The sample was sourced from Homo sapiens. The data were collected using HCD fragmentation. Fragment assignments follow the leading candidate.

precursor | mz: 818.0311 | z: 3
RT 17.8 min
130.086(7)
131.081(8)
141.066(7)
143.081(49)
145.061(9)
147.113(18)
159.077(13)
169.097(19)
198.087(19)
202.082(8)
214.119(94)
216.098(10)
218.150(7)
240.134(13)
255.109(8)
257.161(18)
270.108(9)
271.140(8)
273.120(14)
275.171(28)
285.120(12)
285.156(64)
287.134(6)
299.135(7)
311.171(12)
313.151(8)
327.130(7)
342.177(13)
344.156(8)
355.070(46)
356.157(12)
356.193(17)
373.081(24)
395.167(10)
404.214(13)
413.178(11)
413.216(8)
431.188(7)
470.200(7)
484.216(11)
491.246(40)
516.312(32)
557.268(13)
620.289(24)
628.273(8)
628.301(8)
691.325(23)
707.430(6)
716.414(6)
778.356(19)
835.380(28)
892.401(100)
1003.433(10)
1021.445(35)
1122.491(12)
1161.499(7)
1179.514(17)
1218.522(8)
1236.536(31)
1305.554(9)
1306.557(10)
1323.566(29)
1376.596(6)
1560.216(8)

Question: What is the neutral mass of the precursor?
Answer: 2451.071 Da; that is (m/z − 1.00728) times 3.

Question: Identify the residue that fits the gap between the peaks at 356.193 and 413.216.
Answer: The interval measures 57.023 and matches glycine (G), residue mass 57.021.

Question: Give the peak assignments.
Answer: y1 +K 147.113 | y2 +A 218.150 | y3 +G 275.171 | y4 +E 404.214 | y5 +S 491.246 | y6 +E 620.289 | y7 +A 691.325 | y8 +S 778.356 | y9 +G 835.380 | y10 +G 892.401 | y11 +E 1021.445 | y12 +T 1122.491 | y13 +G 1179.514 | y14 +G 1236.536 | y15 +S 1323.566 | b2 +AA 143.081 | b3 +A 214.119 | b4 +A 285.156 | b5 +A 356.193 | b6 +G 413.216 | b8 +SG 557.268 | b9 +A 628.301 | y1-NH3 130.086 | y3-H2O 257.161 | y11-H2O 1003.433 | y13-H2O 1161.499 | y14-H2O 1218.522 | y15-H2O 1305.554 | y16-H2O 1376.596 | internal GT-CO 131.081 | internal GT-H2O 141.066 | internal GS 145.061 | internal GT 159.077 | internal AGS-H2O 198.087 | internal GSG 202.082 | internal AGS 216.098 | internal AAAG 271.140 | internal AGSG 273.120 | internal AAGS 287.134 | y15-H2O M+1 1306.557

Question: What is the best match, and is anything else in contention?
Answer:
  AAAAAGSGAGTGGGTASGGTEGGSAESEGAK | 0.99

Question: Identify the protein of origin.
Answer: Heterogeneous nuclear ribonucleoprotein D0 (HNRNPD, Q14103), residues 37 to 67.

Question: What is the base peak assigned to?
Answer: For m/z 892.401, the assignment is y10: the last 10 residues (GGSAESEGAK), charge 1+.

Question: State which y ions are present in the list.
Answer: y1, y2, y3, y4, y5, y6, y7, y8, y9, y10, y11, y12, y13, y14 and y15.

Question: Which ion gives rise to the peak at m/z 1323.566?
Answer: m/z 1323.566 is y15: the last 15 residues (SGGTEGGSAESEGAK), charge 1+.